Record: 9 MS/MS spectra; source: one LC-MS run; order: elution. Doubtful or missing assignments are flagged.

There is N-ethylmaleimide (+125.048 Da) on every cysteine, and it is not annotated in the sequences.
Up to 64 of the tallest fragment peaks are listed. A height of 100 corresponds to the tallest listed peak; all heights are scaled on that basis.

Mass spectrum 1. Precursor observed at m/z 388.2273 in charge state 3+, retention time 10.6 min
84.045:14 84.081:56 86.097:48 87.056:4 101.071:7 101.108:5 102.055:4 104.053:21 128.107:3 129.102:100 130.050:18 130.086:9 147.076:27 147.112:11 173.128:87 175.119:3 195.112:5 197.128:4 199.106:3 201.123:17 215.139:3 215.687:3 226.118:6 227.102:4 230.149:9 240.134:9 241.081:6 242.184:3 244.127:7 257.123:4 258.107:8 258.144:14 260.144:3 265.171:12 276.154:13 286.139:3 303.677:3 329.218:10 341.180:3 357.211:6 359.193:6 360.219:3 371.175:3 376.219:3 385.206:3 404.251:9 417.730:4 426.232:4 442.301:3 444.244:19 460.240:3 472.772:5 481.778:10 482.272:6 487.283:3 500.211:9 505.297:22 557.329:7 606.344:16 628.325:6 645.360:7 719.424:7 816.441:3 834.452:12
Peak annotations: 147.112: y1; 276.154: y2; 404.251: y3; 505.297: y4; 606.344: y5; 303.677: y5^2+; 719.424: y6; 360.219: y6^2+; 834.452: y7; 417.730: y7^2+; 481.778: y8^2+; 201.123: b2; 329.218: b3; 444.244: b4; 557.329: b5; 129.102: y1-H2O; 130.086: y1-NH3; 258.144: y2-H2O; 487.283: y4-H2O; 816.441: y7-H2O; 472.772: y8-H2O^2+; 426.232: b4-H2O; 173.128: a2; 197.128: internal IT-H2O; 215.139: internal IT; 230.149: internal TK; 242.184: internal LK; 244.127: internal KD; 341.180: internal TKE-H2O; 357.211: internal LKD; 359.193: internal TKE; 460.240: internal TTKE; 84.045: immonium E-H2O; 84.081: immonium K-NH3; 86.097: immonium L/I; 101.108: immonium K; 102.055: immonium E
Peptide: SLKDITTKEK [near certain]
Monoisotopic mass: 1161.6605 Da
Explained intensity: 75%
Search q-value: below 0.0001

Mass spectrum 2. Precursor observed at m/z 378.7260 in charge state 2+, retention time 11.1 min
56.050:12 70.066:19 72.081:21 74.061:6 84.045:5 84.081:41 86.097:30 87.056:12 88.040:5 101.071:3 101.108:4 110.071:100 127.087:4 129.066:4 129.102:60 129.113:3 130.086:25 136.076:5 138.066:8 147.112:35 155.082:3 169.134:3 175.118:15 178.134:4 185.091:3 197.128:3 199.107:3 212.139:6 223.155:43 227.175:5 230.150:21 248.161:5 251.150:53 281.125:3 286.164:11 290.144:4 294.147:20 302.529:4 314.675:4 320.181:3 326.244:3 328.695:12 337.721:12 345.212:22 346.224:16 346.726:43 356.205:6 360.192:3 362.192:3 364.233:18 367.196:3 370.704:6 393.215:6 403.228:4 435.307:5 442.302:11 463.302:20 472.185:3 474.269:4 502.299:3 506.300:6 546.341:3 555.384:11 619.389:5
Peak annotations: 147.112: y1; 314.675: y6^2+; 129.102: y1-H2O; 130.086: y1-NH3; 101.108: a1; 70.066: immonium P; 72.081: immonium V; 84.081: immonium K-NH3
Peptide: KPVPGMK [likely]

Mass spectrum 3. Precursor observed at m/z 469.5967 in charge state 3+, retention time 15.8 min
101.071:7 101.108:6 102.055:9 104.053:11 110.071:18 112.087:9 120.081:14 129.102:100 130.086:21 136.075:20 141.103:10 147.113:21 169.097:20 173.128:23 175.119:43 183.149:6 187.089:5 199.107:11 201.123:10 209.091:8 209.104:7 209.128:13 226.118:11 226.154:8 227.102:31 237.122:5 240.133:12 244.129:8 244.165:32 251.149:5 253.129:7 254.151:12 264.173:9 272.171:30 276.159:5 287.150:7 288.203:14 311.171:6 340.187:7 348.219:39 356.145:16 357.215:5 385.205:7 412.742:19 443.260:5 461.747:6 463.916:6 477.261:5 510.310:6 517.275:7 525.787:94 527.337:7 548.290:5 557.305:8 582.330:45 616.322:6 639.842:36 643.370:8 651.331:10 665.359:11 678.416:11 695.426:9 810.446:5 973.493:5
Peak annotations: 175.119: y1; 527.337: y4; 264.173: y4^2+; 695.426: y6; 348.219: y6^2+; 412.742: y7^2+; 477.261: y8^2+; 525.787: y9^2+; 582.330: y10^2+; 639.842: y11^2+; 244.129: b2; 357.215: b3; 510.310: y4-NH3; 517.275: y9-NH3^2+; 226.118: b2-H2O; 227.102: b2-NH3; 340.187: b3-NH3; 101.108: a1; 463.916: precursor-NH3^3+; 141.103: internal PA-CO; 169.097: internal PA; 356.145: internal PEE; 102.055: immonium E; 112.087: immonium R-NH3
Peptide: KDLPEEPAPVRR [near certain]
Monoisotopic mass: 1405.7678 Da
Explained intensity: 47%
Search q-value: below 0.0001

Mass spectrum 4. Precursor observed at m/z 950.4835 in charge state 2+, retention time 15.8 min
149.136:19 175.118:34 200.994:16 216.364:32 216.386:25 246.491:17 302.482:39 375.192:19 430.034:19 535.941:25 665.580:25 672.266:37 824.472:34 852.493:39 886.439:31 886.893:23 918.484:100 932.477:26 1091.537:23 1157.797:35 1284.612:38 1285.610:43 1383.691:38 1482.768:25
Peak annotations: 175.118: y1; 375.192: y3; 824.472: y7; 1284.612: y11; 1383.691: y12; 1482.768: y13; 886.439: y16^2+; 918.484: precursor-CH4SO^2+; 1285.610: y11 M+1
Peptide: KAAM(+15.99)VVSEEDHLKAEAR [very likely]
Monoisotopic mass: 1898.9520 Da
Explained intensity: 47%
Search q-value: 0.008

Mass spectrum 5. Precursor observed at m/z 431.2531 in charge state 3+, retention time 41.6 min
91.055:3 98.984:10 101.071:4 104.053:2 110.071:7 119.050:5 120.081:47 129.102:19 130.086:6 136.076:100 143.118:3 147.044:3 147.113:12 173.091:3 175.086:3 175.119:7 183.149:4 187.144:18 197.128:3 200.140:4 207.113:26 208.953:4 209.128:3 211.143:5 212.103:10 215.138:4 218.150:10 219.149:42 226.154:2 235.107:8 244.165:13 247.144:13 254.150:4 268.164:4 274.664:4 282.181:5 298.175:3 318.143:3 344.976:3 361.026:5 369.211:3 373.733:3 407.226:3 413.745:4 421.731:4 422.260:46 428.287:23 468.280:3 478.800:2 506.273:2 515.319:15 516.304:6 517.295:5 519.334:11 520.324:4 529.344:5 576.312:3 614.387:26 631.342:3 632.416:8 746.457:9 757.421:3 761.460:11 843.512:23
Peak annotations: 175.119: y1; 757.421: y7; 200.140: a2
Peptide: NLPLPPPPPPPR [toss-up]
Probable co-eluting peptide: VFVSPLAK, charge 2, m/z 430.77; its peaks: 147.113: y1; 218.150: y2; 247.144: b2; 428.287: y4; 515.319: y5; 614.387: y6; 761.460: y7

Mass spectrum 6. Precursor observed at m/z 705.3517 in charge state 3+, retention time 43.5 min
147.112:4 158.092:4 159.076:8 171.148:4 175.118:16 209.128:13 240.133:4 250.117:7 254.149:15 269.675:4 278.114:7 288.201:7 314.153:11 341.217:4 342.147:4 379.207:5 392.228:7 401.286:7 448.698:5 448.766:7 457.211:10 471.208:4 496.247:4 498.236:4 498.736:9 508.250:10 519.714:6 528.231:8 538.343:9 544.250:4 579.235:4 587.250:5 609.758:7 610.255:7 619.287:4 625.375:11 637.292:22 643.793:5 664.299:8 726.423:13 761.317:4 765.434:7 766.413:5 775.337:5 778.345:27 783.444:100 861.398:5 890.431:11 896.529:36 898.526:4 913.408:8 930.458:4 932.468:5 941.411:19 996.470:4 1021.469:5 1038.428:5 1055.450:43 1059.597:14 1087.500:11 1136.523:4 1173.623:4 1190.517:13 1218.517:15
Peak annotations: 175.118: y1; 288.201: y2; 401.286: y3; 538.343: y4; 269.675: y4^2+; 625.375: y5; 726.423: y6; 783.444: y7; 392.228: y7^2+; 896.529: y8; 448.766: y8^2+; 1059.597: y9; 1173.623: y10; 664.299: b6; 778.345: b7; 941.411: b8; 471.208: b8^2+; 1055.450: b9; 528.231: b9^2+; 1218.517: b10; 609.758: b10^2+; 158.092: y1-NH3; 765.434: y7-H2O; 766.413: y7-NH3; 761.317: b7-NH3; 1038.428: b9-NH3; 519.714: b9-NH3^2+; 913.408: a8; 1190.517: a10; 159.076: internal GT; 250.117: internal NY-CO; 278.114: internal NY; 610.255: b10^2+ M+1
Peptide: AGSRYENYNYLGTSHLLR [near certain]
Monoisotopic mass: 2113.0341 Da
Explained intensity: 69%
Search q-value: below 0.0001

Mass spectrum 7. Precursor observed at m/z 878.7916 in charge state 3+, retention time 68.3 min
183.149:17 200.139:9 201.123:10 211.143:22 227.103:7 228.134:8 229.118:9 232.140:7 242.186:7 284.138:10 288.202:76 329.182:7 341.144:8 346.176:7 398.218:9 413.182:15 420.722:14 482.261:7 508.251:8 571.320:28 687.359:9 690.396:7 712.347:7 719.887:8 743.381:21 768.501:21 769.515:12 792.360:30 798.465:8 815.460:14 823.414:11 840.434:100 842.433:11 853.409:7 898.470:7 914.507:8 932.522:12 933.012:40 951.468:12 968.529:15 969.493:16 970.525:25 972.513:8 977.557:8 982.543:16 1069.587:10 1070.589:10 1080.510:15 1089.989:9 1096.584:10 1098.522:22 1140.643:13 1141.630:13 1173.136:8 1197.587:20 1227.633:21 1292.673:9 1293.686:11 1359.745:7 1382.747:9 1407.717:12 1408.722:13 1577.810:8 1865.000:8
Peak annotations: 743.381: y6; 840.434: y7; 420.722: y7^2+; 1098.522: y9; 1197.587: y10; 1407.717: y12; 687.359: b5; 815.460: b6; 1227.633: b9; 823.414: y7-NH3; 951.468: y8-H2O; 1080.510: y9-H2O; 1292.673: y11-H2O; 853.409: y14-NH3^2+; 413.182: internal PWE; 508.251: internal PPANQ; 1293.686: y11-H2O M+1; 1408.722: y12 M+1
Peptide: KMLQWKPWEPLVEEPPANQWK [very likely]
Monoisotopic mass: 2633.3465 Da
Explained intensity: 35%
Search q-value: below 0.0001

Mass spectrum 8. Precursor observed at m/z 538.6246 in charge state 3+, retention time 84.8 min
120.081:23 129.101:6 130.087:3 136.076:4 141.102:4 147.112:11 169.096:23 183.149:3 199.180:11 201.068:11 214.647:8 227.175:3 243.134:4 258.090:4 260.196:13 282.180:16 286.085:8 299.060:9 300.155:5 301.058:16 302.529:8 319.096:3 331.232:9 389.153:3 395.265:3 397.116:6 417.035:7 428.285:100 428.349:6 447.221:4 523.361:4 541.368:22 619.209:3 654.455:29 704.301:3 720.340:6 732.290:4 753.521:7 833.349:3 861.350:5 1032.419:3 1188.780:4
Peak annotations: 147.112: y1; 260.196: y2; 331.232: y3; 428.285: y4; 214.647: y4^2+; 541.368: y5; 654.455: y6; 753.521: y7; 447.221: b4; 732.290: b6; 861.350: b7; 129.101: y1-H2O; 130.087: y1-NH3; 704.301: a6; 833.349: a7; 141.102: internal PA-CO; 169.096: internal PA; 199.180: internal LI-CO; 227.175: internal LI; 243.134: internal LE; 258.090: internal GC-CO; 282.180: internal IPA; 286.085: internal GC; 300.155: internal GLE; 395.265: internal LIPA; 120.081: immonium F
Peptide: FGLEGCEVLIPALK [near certain]
Monoisotopic mass: 1612.8535 Da
Explained intensity: 77%
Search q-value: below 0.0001

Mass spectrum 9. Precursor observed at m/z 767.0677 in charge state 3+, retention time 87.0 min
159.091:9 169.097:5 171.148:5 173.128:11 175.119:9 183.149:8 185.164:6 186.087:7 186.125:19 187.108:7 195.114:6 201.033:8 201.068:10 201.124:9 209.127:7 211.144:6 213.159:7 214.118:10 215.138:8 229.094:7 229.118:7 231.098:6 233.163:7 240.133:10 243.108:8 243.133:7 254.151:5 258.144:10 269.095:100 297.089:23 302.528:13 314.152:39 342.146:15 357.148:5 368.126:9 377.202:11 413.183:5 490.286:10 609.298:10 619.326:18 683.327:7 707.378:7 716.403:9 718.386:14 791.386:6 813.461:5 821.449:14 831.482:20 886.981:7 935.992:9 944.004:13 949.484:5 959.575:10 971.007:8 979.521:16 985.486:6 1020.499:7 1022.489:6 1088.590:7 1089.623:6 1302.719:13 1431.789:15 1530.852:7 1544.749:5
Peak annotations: 377.202: y3; 490.286: y4; 619.326: y5; 831.482: y7; 959.575: y8; 1431.789: y12; 716.403: y12^2+; 1530.852: y13; 886.981: y15^2+; 944.004: y16^2+; 979.521: y17^2+; 342.146: b2; 413.183: b3; 258.144: y2-H2O; 813.461: y7-H2O; 821.449: y14-NH3^2+; 971.007: y17-NH3^2+; 201.068: a1; 314.152: a2; 357.148: internal NNQ
Peptide: CIANNQVETLEKLVELTEK [near certain]
Monoisotopic mass: 2298.1777 Da
Explained intensity: 35%
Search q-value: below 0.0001

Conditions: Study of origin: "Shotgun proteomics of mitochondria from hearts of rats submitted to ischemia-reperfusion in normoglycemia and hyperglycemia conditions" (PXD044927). Source species: Rattus norvegicus. Study of how hyperglycemia affects heart sensitivity to ischemia-reperfusion. Isolated rat hearts were perfused ex vivo with normoglycemic or hyperglycemic Krebs-Henseleit buffer and submitted to ischemia-reperfusion, and cardiac mitochondria were analysed by label-free shotgun proteomics. Sample conditions: material: cardiac mitochondria; treatment: ex vivo ischemia-reperfusion; medium: hyperglycemic Krebs-Henseleit buffer. Protease for the digest: trypsin. Analysis was carried out on Q Exactive HF.